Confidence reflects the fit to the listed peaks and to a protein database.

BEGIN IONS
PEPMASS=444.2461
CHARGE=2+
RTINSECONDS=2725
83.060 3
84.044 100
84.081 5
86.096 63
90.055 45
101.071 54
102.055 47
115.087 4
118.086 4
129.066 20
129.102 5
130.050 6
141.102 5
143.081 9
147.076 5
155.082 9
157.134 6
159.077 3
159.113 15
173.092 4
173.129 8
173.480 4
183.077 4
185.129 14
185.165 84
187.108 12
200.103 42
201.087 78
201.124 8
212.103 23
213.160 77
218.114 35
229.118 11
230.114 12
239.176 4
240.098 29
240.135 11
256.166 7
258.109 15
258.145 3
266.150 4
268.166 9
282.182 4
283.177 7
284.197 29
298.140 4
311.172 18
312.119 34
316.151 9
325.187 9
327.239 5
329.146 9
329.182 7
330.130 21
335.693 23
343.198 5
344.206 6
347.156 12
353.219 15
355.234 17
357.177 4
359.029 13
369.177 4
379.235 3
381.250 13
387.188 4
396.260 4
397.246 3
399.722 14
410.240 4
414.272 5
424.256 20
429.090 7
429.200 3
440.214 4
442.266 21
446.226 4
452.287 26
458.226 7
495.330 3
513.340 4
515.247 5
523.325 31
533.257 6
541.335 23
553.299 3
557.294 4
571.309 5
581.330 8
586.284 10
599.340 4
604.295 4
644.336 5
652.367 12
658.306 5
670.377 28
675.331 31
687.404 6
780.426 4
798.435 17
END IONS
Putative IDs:
1) VLAASVEQA (almost certain)
Calculated mass: 886.4760 Da | Explained intensity: 77% | Cleavages seen: 7 of 8 | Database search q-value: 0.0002 | Measured neutral mass: 886.478 Da
Fragment ions: {"84.04": "Imm-E-H2O", "185.17": "a2", "201.09": "y2-NH3", "213.16": "b2", "86.10": "Imm-L/I", "101.07": "Imm-Q", "102.06": "Imm-E", "90.06": "y1", "200.10": "y2-H2O", "218.11": "y2", "675.33": "y7", "523.33": "b6-H2O", "284.20": "b3", "240.10": "int EQ-H2O", "670.38": "b7", "212.10": "int AAS-H2O", "541.34": "b6", "330.13": "y3-NH3", "442.27": "b5", "424.26": "b5-H2O", "355.23": "b4", "798.44": "b8", "258.11": "int EQ", "159.11": "int SV-CO", "185.13": "int LA", "652.37": "b7-H2O", "347.16": "y3", "187.11": "int SV", "230.11": "int AAS", "240.14": "int ASV-H2O", "229.12": "int VE", "586.28": "y6-H2O", "143.08": "int AA", "329.15": "y3-H2O", "316.15": "int SVE", "201.12": "int VE-CO", "329.18": "int AASV", "256.17": "int LAA", "157.13": "int LA-CO", "533.26": "y5", "658.31": "y7-NH3", "327.24": "a4", "343.20": "int LAAS", "515.25": "y5-H2O", "414.27": "a5", "604.30": "y6", "115.09": "int AA-CO", "513.34": "a6", "357.18": "int VEQ", "780.43": "b8-H2O", "298.14": "int SVE-H2O", "387.19": "int ASVE", "446.23": "y4", "159.08": "int AS", "258.15": "int ASV", "429.20": "y4-NH3"}

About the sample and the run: Origin (species): Homo sapiens. Sample conditions: run type: fraction series; strain: SK-N-MC expressing HLA-A*02:01; material: cells; health: Ewing sarcoma; treatment: interferon gamma; dose: 100 IU/mL; time: 24 h; extract: HLA class I peptides (bb7.2 immunoprecipitation); fraction: 1. The workflow contained no protease digestion step. Which instrument and fragmentation? Orbitrap Fusion and HCD.